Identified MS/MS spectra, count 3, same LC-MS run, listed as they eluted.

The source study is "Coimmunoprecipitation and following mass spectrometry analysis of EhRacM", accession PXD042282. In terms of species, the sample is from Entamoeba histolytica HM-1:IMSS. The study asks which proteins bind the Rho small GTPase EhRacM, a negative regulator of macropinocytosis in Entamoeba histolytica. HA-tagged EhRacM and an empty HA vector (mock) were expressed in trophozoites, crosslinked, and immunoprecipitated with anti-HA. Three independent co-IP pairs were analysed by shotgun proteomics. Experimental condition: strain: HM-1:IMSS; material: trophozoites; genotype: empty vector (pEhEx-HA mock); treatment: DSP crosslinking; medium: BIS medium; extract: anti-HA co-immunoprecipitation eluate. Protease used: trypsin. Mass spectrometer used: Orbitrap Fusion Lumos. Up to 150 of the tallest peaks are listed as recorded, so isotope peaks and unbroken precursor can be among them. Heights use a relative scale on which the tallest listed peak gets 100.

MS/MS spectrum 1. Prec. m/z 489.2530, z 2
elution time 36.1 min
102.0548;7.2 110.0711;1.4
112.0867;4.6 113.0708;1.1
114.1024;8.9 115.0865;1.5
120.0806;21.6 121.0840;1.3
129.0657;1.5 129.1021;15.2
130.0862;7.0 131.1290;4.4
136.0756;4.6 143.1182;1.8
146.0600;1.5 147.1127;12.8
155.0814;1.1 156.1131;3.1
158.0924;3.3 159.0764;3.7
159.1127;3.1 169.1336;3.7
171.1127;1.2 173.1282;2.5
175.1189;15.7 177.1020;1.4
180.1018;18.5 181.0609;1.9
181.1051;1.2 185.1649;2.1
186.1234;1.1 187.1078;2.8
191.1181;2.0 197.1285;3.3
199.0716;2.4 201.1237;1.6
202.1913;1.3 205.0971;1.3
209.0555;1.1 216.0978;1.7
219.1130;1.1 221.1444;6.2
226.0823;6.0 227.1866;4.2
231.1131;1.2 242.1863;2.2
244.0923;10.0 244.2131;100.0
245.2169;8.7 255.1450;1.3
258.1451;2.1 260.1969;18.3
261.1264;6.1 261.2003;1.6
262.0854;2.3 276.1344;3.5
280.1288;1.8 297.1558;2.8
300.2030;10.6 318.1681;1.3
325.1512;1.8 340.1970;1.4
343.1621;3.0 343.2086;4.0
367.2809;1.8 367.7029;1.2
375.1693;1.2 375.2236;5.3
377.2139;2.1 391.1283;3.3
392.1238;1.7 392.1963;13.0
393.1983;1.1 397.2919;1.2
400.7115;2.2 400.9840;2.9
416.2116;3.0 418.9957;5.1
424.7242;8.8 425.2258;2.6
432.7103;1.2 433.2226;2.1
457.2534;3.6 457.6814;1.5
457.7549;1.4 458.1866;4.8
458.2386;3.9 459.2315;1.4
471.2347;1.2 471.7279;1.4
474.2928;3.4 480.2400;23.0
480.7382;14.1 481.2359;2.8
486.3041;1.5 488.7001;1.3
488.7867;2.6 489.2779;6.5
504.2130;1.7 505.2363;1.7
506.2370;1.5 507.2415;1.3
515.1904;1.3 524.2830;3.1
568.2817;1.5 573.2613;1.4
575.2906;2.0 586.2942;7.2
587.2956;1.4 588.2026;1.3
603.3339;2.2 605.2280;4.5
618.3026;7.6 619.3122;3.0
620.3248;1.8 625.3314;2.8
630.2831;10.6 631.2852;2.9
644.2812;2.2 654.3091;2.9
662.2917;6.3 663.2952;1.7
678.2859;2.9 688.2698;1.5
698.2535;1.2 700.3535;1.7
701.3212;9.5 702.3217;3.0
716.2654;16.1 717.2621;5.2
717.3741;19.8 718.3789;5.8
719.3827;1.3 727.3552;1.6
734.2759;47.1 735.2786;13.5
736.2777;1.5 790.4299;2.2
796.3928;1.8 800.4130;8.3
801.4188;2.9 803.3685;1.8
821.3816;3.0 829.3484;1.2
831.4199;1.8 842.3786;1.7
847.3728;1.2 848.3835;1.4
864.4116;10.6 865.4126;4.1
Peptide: IM(ox)NEVDLK
P(correct): 98%
Not ruled out: none close
Ion assignments:
  147.11 y1
  260.20 y2
  375.22 y3
  474.29 y4
  603.33 y5
  717.37 y6
  864.41 y7
  432.71 y7(2+)
  261.13 b2
  375.17 b3
  504.21 b4
  129.10 y1-H2O
  130.09 y1-NH3
  242.19 y2-H2O
  700.35 y6-NH3
  800.41 y7-CH4SO
  400.71 y7-CH4SO(2+)
  197.13 b2-CH4SO
  654.31 b6-CH4SO
  457.25 parent-CH4SO(2+)
  102.05 immonium E
  261.20 y2 isotope
  457.75 parent-CH4SO(2+) isotope
  718.38 y6 isotope
  719.38 y6 2nd isotope
  801.42 y7-CH4SO isotope
  865.41 y7 isotope

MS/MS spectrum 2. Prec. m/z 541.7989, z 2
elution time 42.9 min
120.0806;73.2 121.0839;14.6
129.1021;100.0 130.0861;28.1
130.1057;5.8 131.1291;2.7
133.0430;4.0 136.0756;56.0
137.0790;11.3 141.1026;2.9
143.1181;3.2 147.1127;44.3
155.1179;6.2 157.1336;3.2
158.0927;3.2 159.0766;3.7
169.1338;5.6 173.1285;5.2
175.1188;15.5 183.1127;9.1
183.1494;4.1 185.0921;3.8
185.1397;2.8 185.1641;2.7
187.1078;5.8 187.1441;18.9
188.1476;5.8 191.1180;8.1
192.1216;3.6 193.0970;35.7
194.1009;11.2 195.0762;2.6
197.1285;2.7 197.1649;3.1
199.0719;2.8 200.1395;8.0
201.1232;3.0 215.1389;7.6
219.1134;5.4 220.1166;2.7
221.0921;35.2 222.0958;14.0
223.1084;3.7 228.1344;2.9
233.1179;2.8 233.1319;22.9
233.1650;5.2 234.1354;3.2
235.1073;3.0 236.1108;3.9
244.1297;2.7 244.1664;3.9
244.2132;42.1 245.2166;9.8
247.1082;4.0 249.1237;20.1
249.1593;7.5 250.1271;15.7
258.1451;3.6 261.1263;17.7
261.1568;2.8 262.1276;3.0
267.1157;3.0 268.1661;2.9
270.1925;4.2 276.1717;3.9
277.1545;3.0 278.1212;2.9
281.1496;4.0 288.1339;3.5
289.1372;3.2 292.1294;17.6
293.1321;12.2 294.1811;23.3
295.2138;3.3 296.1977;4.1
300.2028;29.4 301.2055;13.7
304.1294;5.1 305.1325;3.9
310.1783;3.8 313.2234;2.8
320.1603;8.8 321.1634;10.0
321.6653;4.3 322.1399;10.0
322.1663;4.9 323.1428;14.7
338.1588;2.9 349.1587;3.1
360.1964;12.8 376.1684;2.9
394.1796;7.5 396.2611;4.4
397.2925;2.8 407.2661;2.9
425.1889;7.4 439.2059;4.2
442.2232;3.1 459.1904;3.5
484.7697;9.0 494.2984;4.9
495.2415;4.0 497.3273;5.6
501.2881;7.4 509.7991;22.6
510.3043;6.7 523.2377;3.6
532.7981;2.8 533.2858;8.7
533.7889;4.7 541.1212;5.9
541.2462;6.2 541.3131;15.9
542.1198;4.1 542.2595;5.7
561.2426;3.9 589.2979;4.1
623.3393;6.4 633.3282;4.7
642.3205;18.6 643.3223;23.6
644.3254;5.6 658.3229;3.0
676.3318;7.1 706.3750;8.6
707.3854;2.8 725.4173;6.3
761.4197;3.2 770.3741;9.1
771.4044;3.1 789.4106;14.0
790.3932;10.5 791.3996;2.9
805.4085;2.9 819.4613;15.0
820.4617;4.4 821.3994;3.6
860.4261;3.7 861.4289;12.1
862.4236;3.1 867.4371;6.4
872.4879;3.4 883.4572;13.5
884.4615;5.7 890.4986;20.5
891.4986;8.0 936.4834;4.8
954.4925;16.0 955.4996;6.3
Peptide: KALM(ox)ESIFK
P(correct): 99%
Not ruled out: none close
Ion assignments:
  147.11 y1
  294.18 y2
  407.27 y3
  494.30 y4
  623.34 y5
  770.37 y6
  883.46 y7
  954.49 y8
  200.14 b2
  313.22 b3
  589.30 b5
  676.33 b6
  789.41 b7
  936.48 b8
  129.10 y1-H2O
  130.09 y1-NH3
  276.17 y2-H2O
  277.15 y2-NH3
  706.38 y6-CH4SO
  819.46 y7-CH4SO
  890.50 y8-CH4SO
  183.11 b2-NH3
  295.21 b3-H2O
  296.20 b3-NH3
  396.26 b4-CH4SO
  658.32 b6-H2O
  725.42 b7-CH4SO
  771.40 b7-H2O
  872.49 b8-CH4SO
  761.42 a7
  509.80 parent-CH4SO(2+)
  532.80 parent-H2O(2+)
  533.29 parent-NH3(2+)
  120.08 immonium F
  121.08 immonium F isotope
  130.11 y1-H2O isotope
  510.30 parent-CH4SO(2+) isotope
  533.79 parent-NH3(2+) isotope
  820.46 y7-CH4SO isotope
  884.46 y7 isotope
  891.50 y8-CH4SO isotope
  955.50 y8 isotope

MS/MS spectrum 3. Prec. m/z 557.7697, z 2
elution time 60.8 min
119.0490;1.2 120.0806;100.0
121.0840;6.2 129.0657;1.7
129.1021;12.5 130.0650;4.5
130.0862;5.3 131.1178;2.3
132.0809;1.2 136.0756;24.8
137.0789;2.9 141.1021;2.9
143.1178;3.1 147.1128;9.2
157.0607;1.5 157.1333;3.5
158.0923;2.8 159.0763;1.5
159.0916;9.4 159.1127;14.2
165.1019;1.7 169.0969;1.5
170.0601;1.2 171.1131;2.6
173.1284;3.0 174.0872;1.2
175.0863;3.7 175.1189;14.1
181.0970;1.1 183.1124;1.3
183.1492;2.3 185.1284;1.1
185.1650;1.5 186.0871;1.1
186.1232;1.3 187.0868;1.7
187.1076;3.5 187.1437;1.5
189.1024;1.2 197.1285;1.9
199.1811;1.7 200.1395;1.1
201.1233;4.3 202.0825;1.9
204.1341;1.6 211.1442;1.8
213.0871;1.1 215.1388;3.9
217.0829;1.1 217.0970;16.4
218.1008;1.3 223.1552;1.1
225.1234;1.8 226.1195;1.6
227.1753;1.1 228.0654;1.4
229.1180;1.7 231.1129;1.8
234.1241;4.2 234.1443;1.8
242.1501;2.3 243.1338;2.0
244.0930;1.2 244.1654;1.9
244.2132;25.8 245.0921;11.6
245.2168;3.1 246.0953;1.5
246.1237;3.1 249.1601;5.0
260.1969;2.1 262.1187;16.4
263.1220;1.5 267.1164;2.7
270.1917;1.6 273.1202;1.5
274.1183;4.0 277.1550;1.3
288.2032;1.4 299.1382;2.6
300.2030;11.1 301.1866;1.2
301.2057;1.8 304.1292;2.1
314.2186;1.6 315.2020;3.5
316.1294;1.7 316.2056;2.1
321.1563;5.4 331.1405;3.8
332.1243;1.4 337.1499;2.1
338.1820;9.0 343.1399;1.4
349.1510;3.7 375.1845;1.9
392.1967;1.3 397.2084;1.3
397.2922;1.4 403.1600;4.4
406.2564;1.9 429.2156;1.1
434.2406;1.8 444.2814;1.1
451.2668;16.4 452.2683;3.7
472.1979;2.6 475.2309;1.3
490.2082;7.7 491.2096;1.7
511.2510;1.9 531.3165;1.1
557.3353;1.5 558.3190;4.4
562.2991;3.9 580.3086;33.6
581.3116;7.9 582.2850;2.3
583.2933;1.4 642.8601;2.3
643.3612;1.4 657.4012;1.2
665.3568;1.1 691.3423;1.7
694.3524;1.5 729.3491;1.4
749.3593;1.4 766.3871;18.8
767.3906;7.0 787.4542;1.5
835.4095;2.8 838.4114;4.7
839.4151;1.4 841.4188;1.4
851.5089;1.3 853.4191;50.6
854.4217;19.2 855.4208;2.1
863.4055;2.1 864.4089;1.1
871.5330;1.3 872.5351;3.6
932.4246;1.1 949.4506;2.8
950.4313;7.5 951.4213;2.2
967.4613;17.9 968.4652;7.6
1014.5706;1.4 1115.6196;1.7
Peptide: FNSWEIYR
P(correct): 99%
Not ruled out: none close
Ion assignments:
  175.12 y1
  338.18 y2
  451.27 y3
  580.31 y4
  766.39 y5
  853.42 y6
  967.46 y7
  262.12 b2
  349.15 b3
  158.09 y1-NH3
  434.24 y3-NH3
  562.30 y4-H2O
  749.36 y5-NH3
  375.18 y5-NH3(2+)
  835.41 y6-H2O
  949.45 y7-H2O
  950.43 y7-NH3
  475.23 y7-H2O(2+)
  245.09 b2-NH3
  331.14 b3-H2O
  332.12 b3-NH3
  234.12 a2
  321.16 a3
  174.09 NS-CO internal
  202.08 NS internal
  215.14 EI-CO internal
  225.12 EI-H2O internal
  243.13 EI internal
  246.12 SW-CO internal
  249.16 IY-CO internal
  274.12 SW internal
  277.16 IY internal
  316.13 WE internal
  403.16 SWE internal
  429.22 WEI internal
  120.08 immonium F
  136.08 immonium Y
  159.09 immonium W
  121.08 immonium F isotope
  137.08 immonium Y isotope
  246.10 b2-NH3 isotope
  263.12 b2 isotope
  452.27 y3 isotope
  581.31 y4 isotope
  767.39 y5 isotope
  854.42 y6 isotope
  855.42 y6 2nd isotope
  968.47 y7 isotope